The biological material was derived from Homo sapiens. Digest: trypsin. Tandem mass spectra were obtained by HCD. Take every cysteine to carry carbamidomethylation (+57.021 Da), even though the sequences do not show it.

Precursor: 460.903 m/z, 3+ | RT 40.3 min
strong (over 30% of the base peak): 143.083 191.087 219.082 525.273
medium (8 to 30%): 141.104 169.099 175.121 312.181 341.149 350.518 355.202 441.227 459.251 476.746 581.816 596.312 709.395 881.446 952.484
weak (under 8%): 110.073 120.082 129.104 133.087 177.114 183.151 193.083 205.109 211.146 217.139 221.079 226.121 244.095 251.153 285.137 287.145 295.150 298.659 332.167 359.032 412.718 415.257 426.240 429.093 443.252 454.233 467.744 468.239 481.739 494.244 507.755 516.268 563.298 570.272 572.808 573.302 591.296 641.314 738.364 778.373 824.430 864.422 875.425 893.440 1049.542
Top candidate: SMLPAGDLHFHR (99%)
PTMs: none
Explained intensity: 84%
Backbone bonds with an ion: 10 of 11
From protein: Sterile alpha motif domain-containing protein 7 (SAMD7, Q7Z3H4)
Taxon: Homo sapiens
Residues the ladder does not order: S1-M2
Explained peaks: imm(H) at 110.07; imm(F) at 120.08; int(PA-CO) at 141.10; int(PA) at 169.10; y1 at 175.12; int(LP-CO) at 183.15; a2 at 191.09; int(LP) at 211.15; b2 at 219.08; int(PAG) at 226.12; int(AGD) at 244.10; int(LH) at 251.15; int(HF) at 285.14; y4++ at 298.66; y2 at 312.18; b3 at 332.17; int(PAGD) at 341.15; y9+++ at 350.52; y5++ at 355.20; y6++ at 412.72; y7++ at 441.23; int(PAGDL) at 454.23; y3 at 459.25; y8-H2O++ at 467.74; y8++ at 476.75; y9-H2O++ at 516.27; y9++ at 525.27; y10-H2O++ at 572.81; y10-NH3++ at 573.30; y10++ at 581.82; int(PAGDLH) at 591.30; y4 at 596.31; y5 at 709.40; y6 at 824.43; y7-NH3 at 864.42; y7 at 881.45; y8 at 952.48; y9 at 1049.54